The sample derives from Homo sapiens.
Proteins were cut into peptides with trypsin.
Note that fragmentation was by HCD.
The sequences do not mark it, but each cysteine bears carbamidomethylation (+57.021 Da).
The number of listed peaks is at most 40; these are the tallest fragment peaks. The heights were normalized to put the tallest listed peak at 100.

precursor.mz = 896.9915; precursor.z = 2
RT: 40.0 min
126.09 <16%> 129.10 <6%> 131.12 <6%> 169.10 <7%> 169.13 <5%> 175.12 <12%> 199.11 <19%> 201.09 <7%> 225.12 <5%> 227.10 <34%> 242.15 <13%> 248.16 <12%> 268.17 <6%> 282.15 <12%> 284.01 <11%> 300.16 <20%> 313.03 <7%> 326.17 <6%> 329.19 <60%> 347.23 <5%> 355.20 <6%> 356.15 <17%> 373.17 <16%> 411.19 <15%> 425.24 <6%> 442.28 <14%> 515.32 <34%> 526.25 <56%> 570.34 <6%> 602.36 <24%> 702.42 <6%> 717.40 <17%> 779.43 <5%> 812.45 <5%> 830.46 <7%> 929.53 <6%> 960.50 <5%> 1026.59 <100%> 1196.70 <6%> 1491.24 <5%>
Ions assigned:
126.09 immonium K(ac)-NH3
129.10 y1-H2O
225.12 b2-NH3
242.15 b2
248.16 y2
268.17 PAV internal
326.17 PVE internal
347.23 y3
355.20 VSPA internal
356.15 PEE internal
425.24 PVEV internal
515.32 y5
526.25 PEEK(ac) internal
602.36 y6
812.45 y8-H2O
830.46 y8
929.53 y9
1026.59 y10
1196.70 y11
Match: IQPEEK(ac)PVEVSPAVTK [95%]; else (ac)-IQPEEKPVEVSPAVTK [5%]
PTMs: acetylation on K6; Bonds covered: 9 of 15; Protein match: Spartin (SPART, Q8N0X7); Observed mass: 1791.968 Da; Order taken from the database: I1-Q2, P3-E5, E9-V10, P12-A13, T15-K16